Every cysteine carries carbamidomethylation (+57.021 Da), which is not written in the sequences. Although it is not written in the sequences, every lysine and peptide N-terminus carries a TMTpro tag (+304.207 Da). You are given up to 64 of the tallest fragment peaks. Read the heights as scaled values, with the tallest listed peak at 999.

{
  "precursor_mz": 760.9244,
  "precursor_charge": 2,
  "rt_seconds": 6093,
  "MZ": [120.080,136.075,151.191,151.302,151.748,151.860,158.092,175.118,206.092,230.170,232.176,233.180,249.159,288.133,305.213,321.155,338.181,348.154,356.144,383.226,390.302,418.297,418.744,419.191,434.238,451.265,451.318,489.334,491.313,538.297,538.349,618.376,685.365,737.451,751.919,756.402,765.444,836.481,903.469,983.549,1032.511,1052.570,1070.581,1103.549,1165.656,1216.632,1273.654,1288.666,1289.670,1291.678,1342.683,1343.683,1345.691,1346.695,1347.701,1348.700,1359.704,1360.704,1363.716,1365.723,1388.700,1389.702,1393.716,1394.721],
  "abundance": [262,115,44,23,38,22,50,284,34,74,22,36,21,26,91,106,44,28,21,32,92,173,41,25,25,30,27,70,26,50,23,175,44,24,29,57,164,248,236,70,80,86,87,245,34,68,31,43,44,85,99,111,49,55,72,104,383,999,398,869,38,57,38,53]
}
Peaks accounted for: 175.12 = y1 +R, 338.18 = y2 +Y, 451.27 = y3 +L, 538.30 = y4 +S, 685.37 = y5 +F, 756.40 = y6 +A, 903.47 = y7 +F, 1032.51 = y8 +E, 1103.55 = y9 +A, 418.30 = b1 +L, 489.33 = b2 +A, 618.38 = b3 +E, 765.44 = b4 +F, 836.48 = b5 +A, 983.55 = b6 +F, 1070.58 = b7 +S, 158.09 = y1-NH3, 321.16 = y2-NH3, 434.24 = y3-NH3, 1052.57 = b7-H2O, 1165.66 = b8-H2O, 390.30 = a1, 737.45 = a4, 751.92 = parent-H2O²⁺, 348.15 = internal AEF, 419.19 = internal AEFA, 120.08 = Imm-F, 136.08 = Imm-Y, 305.21 = whole tag
Suggested sequence: LAEFAFSLYR
Est. probability: 0.99
Modifications: only the fixed ones; Elemental formula: C67[13C]7H110N14[15N]2O18; Monoisotopic mass: 1519.8360 Da; Error: -1.1 ppm; Share of listed intensity explained: 42%; Backbone bonds with an ion: 9 of 9; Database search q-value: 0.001; Source protein: Alpha-1-antitrypsin (SERPINA1, P01009); Protein positions: 54-63

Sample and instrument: Sample origin: Homo sapiens. Enzyme: trypsin. The instrument was Orbitrap Exploris 480, and the fragmentation method was HCD.